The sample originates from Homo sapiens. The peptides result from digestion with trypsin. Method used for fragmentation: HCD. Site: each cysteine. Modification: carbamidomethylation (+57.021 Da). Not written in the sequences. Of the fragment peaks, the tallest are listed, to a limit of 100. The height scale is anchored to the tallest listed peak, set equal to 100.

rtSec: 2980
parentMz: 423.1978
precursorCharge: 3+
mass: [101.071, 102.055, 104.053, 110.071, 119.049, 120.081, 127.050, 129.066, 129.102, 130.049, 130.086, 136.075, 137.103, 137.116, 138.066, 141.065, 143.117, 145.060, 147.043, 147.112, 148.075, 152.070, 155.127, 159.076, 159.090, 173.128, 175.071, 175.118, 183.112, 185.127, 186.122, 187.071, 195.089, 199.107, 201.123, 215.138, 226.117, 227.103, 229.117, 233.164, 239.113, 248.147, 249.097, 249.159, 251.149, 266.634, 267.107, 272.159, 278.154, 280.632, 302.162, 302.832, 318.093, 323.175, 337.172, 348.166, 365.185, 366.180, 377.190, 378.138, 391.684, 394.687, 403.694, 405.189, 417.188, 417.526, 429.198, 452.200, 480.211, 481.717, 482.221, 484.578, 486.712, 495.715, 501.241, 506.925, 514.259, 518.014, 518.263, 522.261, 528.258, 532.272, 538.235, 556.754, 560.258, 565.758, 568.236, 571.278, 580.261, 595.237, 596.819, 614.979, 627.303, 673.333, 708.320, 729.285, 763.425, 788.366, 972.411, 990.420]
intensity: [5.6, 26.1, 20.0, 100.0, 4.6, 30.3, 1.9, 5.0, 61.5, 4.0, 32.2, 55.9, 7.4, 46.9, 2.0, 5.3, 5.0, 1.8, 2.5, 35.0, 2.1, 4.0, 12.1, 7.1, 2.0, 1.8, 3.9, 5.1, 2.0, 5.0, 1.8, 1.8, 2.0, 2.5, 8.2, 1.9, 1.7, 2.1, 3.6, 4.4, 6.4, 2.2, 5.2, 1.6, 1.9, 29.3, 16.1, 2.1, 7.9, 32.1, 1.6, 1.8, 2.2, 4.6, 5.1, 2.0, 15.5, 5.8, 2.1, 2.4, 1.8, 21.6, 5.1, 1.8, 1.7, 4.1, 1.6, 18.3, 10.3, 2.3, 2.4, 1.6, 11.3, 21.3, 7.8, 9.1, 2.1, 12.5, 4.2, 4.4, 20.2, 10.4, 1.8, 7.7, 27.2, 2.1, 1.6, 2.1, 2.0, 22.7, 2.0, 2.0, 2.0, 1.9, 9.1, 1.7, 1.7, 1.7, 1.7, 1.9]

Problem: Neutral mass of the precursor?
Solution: 1266.572 Da [(m/z − 1.00728) × 3].

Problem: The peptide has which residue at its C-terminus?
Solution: Lysine, K.

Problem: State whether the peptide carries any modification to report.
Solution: Yes, this peptide has deamidation on N8.

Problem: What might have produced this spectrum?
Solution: HEVGHIDN(deam)SMK 99%

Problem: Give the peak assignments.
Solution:
147.112,y1
278.154,y2
365.185,y3
480.211,y4
595.237,y5
708.320,y6
501.241,y9(2+)
565.758,y10(2+)
267.107,b2
366.180,b3
560.258,b5
280.632,b5(2+)
673.333,b6
337.172,b6(2+)
788.366,b7
394.687,b7(2+)
452.200,b8(2+)
990.420,b9
495.715,b9(2+)
129.102,y1-H2O
130.086,y1-NH3
556.754,y10-H2O(2+)
249.097,b2-H2O
348.166,b3-H2O
405.189,b4-H2O
972.411,b9-H2O
486.712,b9-H2O(2+)
239.113,a2
417.188,parent-H2O(3+)
195.089,int. GH
201.123,int. EV-CO
229.117,int. EV
251.149,int. HI
318.093,int. DN(deam)S
102.055,imm E
104.053,imm M
110.071,imm H